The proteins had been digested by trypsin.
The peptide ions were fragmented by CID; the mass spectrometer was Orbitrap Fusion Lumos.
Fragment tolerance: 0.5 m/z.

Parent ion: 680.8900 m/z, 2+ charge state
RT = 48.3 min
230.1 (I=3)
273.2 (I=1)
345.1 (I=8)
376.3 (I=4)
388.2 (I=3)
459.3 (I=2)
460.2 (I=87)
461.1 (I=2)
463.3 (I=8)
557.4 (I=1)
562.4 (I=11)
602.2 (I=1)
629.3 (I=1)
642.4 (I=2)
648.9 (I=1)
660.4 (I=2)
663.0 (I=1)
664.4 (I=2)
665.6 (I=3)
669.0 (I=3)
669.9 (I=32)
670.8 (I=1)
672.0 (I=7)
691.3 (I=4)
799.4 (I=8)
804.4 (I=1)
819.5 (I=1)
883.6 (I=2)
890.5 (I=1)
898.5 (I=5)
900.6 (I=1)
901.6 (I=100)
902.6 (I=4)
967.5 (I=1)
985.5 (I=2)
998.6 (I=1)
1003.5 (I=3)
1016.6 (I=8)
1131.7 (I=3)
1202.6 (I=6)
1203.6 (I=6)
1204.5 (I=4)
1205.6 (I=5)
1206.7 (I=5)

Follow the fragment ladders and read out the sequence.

Precursor record: m/z 680.8900 | charge 2+ | neutral mass 1359.765 Da.

We read the y series from the C-terminus, starting from water plus a proton (19.018):
y1 376.3: +357.3 = K(+229.16)
y2 463.3: +87.0 = S
y3 562.4: +99.1 = V
y4 691.3: +128.9 = E
y6 901.6: +210.3 = possibly L/I + P
y7 1016.6: +115.0 = D
Last y -> MH+ (whole peptide): 344.2 = D with the terminal +229.16

With a proton (1.007) as the starting point, the b ladder from the N-terminus reads:
b1 345.1: +344.1 = D with the terminal +229.16
b2 460.2: +115.1 = D
b? 799.4: +339.2 = an unassigned stretch
b? 898.5: +99.1 = V
b? 985.5: +87.0 = S
Beyond the last b ion, up to the whole peptide (MH+, less water): 357.3 = K(+229.16)

Sequence with mass gaps: [+229.1629]-DD[210.3 Da]EVSK[+229.1629].

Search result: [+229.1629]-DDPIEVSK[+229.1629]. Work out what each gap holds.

The gap of 210.3 is PI, calculated 210.137.
The whole peptide comes to 1359.765 Da, against 1359.765 measured.

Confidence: almost certain
Identified fragments:
m/z 345.1: b1
m/z 376.3: y1
m/z 460.2: b2
m/z 461.1: b2 M+1
m/z 463.3: y2
m/z 562.4: y3
m/z 672.0: precursor-H2O²⁺
m/z 691.3: y4
m/z 799.4: b5
m/z 883.6: y6-H2O
m/z 898.5: b6
m/z 901.6: y6
m/z 902.6: y6 M+1
m/z 985.5: b7
m/z 998.6: y7-H2O
m/z 1016.6: y7